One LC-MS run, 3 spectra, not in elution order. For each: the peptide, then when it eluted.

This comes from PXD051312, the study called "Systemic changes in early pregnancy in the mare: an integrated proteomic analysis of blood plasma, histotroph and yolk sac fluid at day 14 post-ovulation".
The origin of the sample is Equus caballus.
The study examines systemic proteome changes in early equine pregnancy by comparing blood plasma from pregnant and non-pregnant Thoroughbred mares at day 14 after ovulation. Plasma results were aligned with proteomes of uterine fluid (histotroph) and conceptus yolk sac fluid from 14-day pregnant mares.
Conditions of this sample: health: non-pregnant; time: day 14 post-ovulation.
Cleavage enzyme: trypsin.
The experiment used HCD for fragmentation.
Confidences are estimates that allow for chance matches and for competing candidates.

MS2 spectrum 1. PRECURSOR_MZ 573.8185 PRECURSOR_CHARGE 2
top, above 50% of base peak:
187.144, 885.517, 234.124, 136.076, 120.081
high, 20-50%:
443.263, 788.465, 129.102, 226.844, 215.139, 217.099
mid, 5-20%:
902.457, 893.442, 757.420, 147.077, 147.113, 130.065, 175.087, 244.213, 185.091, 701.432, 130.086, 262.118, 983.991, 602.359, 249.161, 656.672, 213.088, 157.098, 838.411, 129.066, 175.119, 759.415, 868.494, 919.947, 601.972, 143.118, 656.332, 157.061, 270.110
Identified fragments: y1 +K = 147.113, y5 = 602.359, y6 +V = 701.432, y7 +S = 788.465, y8 +P = 885.517, y8++ = 443.263, b2 +NF = 262.118, y1-H2O = 129.102, y1-NH3 = 130.086, y8-NH3 = 868.494, a2 = 234.124, PS-CO internal = 157.098, PS internal = 185.091, imm. F = 120.081
Peptide: NFPSVLREGK
Reliability: 99%
Could also be: -
Recorded at 33.5 min

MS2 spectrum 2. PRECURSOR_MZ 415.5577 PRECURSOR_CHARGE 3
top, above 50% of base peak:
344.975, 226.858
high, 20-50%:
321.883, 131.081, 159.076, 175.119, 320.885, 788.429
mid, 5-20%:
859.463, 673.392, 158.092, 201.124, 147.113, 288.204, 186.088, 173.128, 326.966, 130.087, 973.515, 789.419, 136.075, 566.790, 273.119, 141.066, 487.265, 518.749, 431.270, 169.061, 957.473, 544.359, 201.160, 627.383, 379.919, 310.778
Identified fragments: y1 +K = 147.113, y3 +RQ = 431.270, y4 +L = 544.359, y5 +E = 673.392, y6 +D = 788.429, y7 +A = 859.463, y8 +N = 973.515, y8++ = 487.265, b2 +IS = 201.124, y1-NH3 = 130.087, a2 = 173.128, SAN internal = 273.119
Peptide: ISANADELRQK
Reliability: 99%
Could also be: -
Recorded at 22.7 min

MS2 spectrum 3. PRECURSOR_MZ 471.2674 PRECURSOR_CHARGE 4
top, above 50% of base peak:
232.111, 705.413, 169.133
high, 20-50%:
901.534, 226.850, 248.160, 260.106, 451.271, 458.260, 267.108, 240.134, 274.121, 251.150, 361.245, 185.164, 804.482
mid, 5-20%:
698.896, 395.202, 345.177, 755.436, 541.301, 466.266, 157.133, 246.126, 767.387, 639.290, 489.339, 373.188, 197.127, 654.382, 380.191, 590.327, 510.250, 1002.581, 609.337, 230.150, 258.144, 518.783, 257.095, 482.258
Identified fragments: y2 +TK = 248.160, y3 +I = 361.245, y4 +K = 489.339, y6 +SE = 705.413, y7 +V = 804.482, y8 +P = 901.534, y8++ = 451.271, y9 +T = 1002.581, y12++ +HEK = 698.896, y12+++ = 466.266, y13++ +L = 755.436, y15+++ +C(cam)V = 590.327, b2 +LC(cam) = 274.121, b3 +V = 373.188, y2-H2O = 230.150, b8-H2O++ = 482.258, a2 = 246.126, PV-CO internal = 169.133, PV internal = 197.127, C(cam)V-CO internal = 232.111, EK-H2O internal = 240.134, LH internal = 251.150, EK internal = 258.144, C(cam)V internal = 260.106, HE internal = 267.108, SEK internal = 345.177, LHE internal = 380.191, HEK internal = 395.202, SEKI internal = 458.260, C(cam)VLH internal = 510.250, PVSEK internal = 541.301, PVSEKI internal = 654.382
Peptide: LC(cam)VLHEKTPVSEKITK
Reliability: 99%
Could also be: -
Recorded at 29.0 min